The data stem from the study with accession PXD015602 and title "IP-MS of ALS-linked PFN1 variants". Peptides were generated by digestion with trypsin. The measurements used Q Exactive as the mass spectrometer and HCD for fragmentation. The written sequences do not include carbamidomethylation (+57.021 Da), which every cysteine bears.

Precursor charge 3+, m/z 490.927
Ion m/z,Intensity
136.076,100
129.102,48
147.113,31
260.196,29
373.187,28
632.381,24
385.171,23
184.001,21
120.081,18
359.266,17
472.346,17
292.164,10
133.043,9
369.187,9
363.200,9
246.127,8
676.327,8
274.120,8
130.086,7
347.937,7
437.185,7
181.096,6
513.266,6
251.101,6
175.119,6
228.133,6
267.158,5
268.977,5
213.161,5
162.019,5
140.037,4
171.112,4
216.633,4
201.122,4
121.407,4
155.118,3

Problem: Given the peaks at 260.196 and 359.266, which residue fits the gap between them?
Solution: The spacing comes out at 99.070. That corresponds to valine (V), residue mass 99.068.

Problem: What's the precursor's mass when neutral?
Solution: Using (m/z − 1.00728) × 3, the mass is 1469.759 Da.

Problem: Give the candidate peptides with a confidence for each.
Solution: YKAPTDYCLVLK (near certain)

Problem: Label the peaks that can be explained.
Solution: 136.076 imm Y; 129.102 y1-18; 147.113 y1; 260.196 y2; 373.187 internal CLV; 632.381 y5; 385.171 internal APTD; 359.266 y3; 472.346 y4; 292.164 b2; 133.043 imm C(cam); 363.200 b3; 246.127 internal CL-28; 676.327 b6; 274.120 internal CL; 130.086 y1-17; 437.185 internal YCL; 213.161 internal LV

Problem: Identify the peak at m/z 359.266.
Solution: Ion: y3. m/z: 359.266. Corresponds to the last 3 residues (VLK), charge 1+.

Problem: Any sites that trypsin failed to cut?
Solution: The number of missed sites is 1: after K2.